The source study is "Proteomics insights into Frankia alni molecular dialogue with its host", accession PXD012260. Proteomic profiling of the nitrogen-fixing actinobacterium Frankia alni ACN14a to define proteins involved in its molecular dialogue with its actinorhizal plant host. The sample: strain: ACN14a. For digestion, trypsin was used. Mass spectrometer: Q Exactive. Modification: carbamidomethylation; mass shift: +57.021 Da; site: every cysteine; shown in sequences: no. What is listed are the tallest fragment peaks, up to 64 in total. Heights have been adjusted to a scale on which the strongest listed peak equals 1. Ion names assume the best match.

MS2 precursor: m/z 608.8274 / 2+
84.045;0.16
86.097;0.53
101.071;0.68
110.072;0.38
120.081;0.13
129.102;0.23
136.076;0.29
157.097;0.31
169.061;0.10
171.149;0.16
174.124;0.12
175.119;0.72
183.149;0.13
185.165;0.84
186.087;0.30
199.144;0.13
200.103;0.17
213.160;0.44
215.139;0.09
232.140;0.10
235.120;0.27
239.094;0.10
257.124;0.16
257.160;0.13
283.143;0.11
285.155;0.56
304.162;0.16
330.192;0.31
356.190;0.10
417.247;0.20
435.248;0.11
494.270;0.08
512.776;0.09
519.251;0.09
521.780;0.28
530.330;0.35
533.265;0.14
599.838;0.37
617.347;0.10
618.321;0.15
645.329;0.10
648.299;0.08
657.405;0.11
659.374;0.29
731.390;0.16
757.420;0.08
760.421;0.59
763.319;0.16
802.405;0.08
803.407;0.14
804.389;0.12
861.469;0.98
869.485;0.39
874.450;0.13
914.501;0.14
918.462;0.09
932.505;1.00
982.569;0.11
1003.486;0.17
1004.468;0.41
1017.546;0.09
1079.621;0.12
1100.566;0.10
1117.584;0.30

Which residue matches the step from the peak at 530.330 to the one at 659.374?
Between the peaks lies a gap of 129.044, matching glutamate (E), for which the residue mass is 129.043.

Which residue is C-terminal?
That is arginine (R).

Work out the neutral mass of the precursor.
It is 1215.640 Da, since (m/z − 1.00728) × 2 gives that value.

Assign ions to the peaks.
175.119 (y1 +R); 304.162 (y2 +E); 417.247 (y3 +L); 530.330 (y4 +L); 659.374 (y5 +E); 330.192 (y5++); 760.421 (y6 +T); 861.469 (y7 +T); 932.505 (y8 +A); 1117.584 (y10 +GQ); 157.097 (b2 +VG); 285.155 (b3 +Q); 356.190 (b4 +A); 914.501 (y8-H2O); 521.780 (y9-H2O++); 1100.566 (y10-NH3); 129.102 (a2); 257.160 (a3); 186.087 (int. GQ); 200.103 (int. QA); 257.124 (int. GQA); 84.045 (immonium E-H2O); 86.097 (immonium L/I); 101.071 (immonium Q)

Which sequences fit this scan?
VGQATTELLER, 99%
Probable co-eluting peptide: HPLPDVAALQR, charge 2, m/z 608.84; its peaks: 235.120 (b2); 657.405 (y6); 869.485 (y8); 982.569 (y9); 1079.621 (y10)